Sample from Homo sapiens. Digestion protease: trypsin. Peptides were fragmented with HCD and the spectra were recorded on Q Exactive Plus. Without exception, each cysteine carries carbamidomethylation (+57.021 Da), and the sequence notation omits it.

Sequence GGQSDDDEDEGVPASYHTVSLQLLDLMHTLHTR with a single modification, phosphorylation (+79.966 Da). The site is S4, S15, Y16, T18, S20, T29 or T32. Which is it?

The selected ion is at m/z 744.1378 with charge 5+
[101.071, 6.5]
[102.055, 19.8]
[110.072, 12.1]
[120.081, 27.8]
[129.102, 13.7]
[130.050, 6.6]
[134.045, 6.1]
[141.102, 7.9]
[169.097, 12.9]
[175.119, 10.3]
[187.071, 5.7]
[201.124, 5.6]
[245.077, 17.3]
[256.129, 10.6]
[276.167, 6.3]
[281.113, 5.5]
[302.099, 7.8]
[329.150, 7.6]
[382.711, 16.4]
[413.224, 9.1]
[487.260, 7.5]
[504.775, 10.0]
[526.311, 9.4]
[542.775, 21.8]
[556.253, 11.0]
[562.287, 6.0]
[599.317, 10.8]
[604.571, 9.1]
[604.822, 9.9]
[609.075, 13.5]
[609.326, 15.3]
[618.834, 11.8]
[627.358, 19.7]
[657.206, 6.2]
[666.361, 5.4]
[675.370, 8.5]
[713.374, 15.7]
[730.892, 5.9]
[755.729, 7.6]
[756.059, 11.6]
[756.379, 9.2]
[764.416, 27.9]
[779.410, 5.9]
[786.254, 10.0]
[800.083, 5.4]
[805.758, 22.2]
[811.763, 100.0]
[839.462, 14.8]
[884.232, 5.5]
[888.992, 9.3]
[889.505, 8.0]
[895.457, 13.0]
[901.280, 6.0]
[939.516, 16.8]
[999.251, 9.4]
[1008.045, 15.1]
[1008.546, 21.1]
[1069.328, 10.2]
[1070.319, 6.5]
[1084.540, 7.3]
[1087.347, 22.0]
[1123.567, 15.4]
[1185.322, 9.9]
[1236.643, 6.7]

The site is S4, and the peptide is written GGQS(+79.97)DDDEDEGVPASYHTVSLQLLDLMHTLHTR. Ion(s) y21^3 at 811.763, b9 at 999.251 and b11 at 1185.322: match for S4, no match for S15. ion(s): y21^3 at 811.763, b9 at 999.251 and b11 at 1185.322 | fits: S4 | does not fit: Y16. Supporting ion data: y21^3 at 811.763, y16^2 at 939.516 and y17^2 at 1008.045. Fit: S4, not T18.

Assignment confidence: almost certain, 98%
Interpreted peaks: 811.76 [y21^3], 764.42 [y6], 1087.35 [b11-98], 1008.55 [y8], 102.06 [imm E], 627.36 [y5], 245.08 [internal DE], 939.52 [y16^2], 382.71 [y6^2], 1123.57 [y9], 1008.05 [y17^2], 839.46 [y14^2], 895.46 [y7], 169.10 [internal PA], 110.07 [imm H], 618.83 [y10^2], 756.06 [y19^3+i], 556.25 [internal PASYH], 256.13 [internal PAS], 175.12 [y1], 504.78 [y8^2], 786.25 [b8-98], 1185.32 [b11], 999.25 [b9], 526.31 [y4], 888.99 [y15^2], 413.22 [y3], 675.37 [y11^2], 141.10 [internal PA-28], 302.10 [internal DEG], 755.73 [y19^3], 1236.64 [y10], 101.07 [imm Q], 276.17 [y2], 657.21 [b7-98], 562.29 [y9^2], 901.28 [b9-98], 730.89 [y12-17^2], 779.41 [y20^3], 187.07 [internal EG], 201.12 [internal TV], 884.23 [b8], 666.36 [y11-18^2]